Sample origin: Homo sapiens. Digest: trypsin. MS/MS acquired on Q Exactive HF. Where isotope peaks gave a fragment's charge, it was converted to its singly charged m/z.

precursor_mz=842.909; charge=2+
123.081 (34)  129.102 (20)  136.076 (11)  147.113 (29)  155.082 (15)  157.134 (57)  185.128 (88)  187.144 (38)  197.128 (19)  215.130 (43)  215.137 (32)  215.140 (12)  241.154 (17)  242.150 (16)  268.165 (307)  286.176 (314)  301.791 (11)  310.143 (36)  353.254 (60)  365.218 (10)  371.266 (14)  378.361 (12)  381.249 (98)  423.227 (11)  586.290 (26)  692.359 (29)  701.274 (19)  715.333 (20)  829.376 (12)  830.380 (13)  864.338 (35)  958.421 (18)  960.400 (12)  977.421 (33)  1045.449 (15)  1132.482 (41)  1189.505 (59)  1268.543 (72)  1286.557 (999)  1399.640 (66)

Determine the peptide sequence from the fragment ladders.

The 2+ precursor ion, m/z 842.909, has neutral mass 1683.803 Da.

y series, C-terminal end first, starting from the mass of water plus a proton (19.018):
y1 147.113: +128.095 = K
y2 310.143: +163.030 = M(+31.99)
y3 423.227: +113.084 = L/I
y4 586.290: +163.063 = Y
y5 715.333: +129.043 = E
y6 829.376: +114.043 = N
y7 958.421: +129.045 = E
y8 1045.449: +87.028 = S
y9 1132.482: +87.033 = S
y10 1189.505: +57.023 = G
y11 1286.557: +97.052 = P
y12 1399.640: +113.083 = L/I
Delta (MH+ - last y): 285.17 = a gap, not read here

b-ion ladder, read starting at the N-terminus, from a single proton (1.007):
b2 185.128: +184.121 = perhaps A + L/I (order unknown)
b3 286.176: +101.048 = T

Combined: [gap 184.121]TLPGSSENEYLM[Dioxidation]K. These steps give only the mass of each gap. L stands for leucine or isoleucine, which have the same mass.

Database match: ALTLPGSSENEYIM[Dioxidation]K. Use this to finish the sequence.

Gap 184.121 -> AL (184.121)
Total: 1683.803 Da calculated, 1683.803 Da from the precursor.

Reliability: 0.90
Annotated peaks: 129.102 [y1-H2O] | 136.076 [imm(Y)] | 147.113 [y1] | 155.082 [internal PG] | 157.134 [a2] | 185.128 [b2] | 187.144 [internal LT-CO] | 197.128 [internal LT-H2O] | 215.140 [internal LT] | 268.165 [b3-H2O] | 286.176 [b3] | 310.143 [y2] | 381.249 [b4-H2O] | 423.227 [y3] | 586.290 [y4] | 715.333 [y5] | 829.376 [y6] | 958.421 [y7] | 1045.449 [y8] | 1132.482 [y9] | 1189.505 [y10] | 1268.543 [y11-H2O] | 1286.557 [y11] | 1399.640 [y12]